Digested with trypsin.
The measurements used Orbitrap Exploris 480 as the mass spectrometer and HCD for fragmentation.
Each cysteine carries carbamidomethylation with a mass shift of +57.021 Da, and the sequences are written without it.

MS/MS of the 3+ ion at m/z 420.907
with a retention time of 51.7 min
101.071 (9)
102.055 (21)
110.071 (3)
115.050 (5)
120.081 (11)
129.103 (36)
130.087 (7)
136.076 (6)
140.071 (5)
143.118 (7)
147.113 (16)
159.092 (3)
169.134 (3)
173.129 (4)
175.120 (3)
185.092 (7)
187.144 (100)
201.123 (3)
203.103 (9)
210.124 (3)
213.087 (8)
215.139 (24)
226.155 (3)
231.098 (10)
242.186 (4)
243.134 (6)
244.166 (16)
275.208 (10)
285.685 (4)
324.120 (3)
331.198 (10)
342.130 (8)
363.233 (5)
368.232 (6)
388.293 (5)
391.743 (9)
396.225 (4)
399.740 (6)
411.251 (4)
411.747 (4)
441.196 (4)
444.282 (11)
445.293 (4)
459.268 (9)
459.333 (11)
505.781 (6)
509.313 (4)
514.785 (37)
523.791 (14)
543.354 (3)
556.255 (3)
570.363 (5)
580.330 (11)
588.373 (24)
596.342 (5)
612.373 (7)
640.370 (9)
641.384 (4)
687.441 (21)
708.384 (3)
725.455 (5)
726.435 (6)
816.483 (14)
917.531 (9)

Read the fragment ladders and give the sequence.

The precursor sits at m/z 420.907 with charge 3+, so the neutral mass is 1259.699 Da.

y ions in order from the C-terminus, measured from water plus a proton (19.018):
y1 147.113: +128.095 = K
y2 275.208: +128.095 = K
y3 388.293: +113.085 = L/I
y4 459.333: +71.040 = A
y5 588.373: +129.040 = E
y6 687.441: +99.068 = V
y7 816.483: +129.042 = E
y8 917.531: +101.048 = T
Subtracting the last y ion from MH+: 343.18 = a gap, left open

So far the sequence reads [gap 343.18]TEVEALKK, with masses in place of the unread parts. L stands for leucine or isoleucine, which have the same mass.

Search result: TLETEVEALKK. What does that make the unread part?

TLE weighs 343.174, for the gap of 343.18.
The peptide's calculated mass is 1259.697 Da.

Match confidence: 99%
Matched peaks: {"Imm-E": 102.055, "y1-H2O": 129.103, "y1-NH3": 130.087, "y1": 147.113, "a2": 187.144, "int. ET-CO": 203.103, "int. ET-H2O": 213.087, "b2": 215.139, "int. ET": 231.098, "int. LK": 242.186, "int. LE": 243.134, "y2": 275.208, "y5-H2O^2": 285.685, "y3": 388.293, "y7-H2O^2": 399.740, "y8^2": 459.268, "y4": 459.333, "y9-H2O^2": 514.785, "y9^2": 523.791, "y5-H2O": 570.363, "y10^2": 580.330, "y5": 588.373, "y6": 687.441, "y7": 816.483, "y8": 917.531}